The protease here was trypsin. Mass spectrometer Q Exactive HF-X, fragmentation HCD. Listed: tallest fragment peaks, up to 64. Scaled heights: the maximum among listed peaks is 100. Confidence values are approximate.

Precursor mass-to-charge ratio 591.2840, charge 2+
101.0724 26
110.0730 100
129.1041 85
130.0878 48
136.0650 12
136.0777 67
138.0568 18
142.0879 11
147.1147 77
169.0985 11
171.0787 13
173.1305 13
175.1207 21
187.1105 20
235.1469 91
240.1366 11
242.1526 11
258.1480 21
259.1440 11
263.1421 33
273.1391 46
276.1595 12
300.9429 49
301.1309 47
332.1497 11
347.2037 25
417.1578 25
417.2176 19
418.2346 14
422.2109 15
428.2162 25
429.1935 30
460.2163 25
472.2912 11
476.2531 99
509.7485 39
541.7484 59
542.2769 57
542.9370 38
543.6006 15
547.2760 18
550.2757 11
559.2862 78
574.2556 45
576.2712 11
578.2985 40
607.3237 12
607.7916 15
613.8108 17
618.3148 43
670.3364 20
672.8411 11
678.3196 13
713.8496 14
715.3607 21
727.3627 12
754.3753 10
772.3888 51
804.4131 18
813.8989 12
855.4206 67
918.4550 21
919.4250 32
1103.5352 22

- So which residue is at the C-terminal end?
  Lysine, written K.

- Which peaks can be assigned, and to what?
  [(147.11, "y1 +K"), (422.21, "y4 +SGM"), (578.30, "y6 +GV"), (715.36, "y7 +H"), (772.39, "y8 +G"), (919.43, "y9 +M[Oxidation]"), (460.22, "y9(2+)"), (541.75, "y10(2+) +Y"), (263.14, "b2 +VY"), (129.10, "y1-18"), (130.09, "y1-17"), (754.38, "y8-18"), (855.42, "y9-64"), (428.22, "y9-64(2+)"), (509.75, "y10-64(2+)"), (235.15, "a2"), (559.29, "p-64(2+)"), (110.07, "imm(H)"), (136.08, "imm(Y)")]

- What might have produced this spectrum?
  VYM[Oxidation]GHGVSGMK
Posterior probability: 99%
Next best: none close

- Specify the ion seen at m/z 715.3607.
  What appears at m/z 715.3607 is y7, namely the last 7 residues (HGVSGMK), charge 1+.

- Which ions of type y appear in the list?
  y1, y4, y6, y7, y8, y9 and y10.

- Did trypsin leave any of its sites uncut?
  None were missed.

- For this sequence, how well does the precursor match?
  We calculate m/z 591.2757, so the error is +14.0 ppm.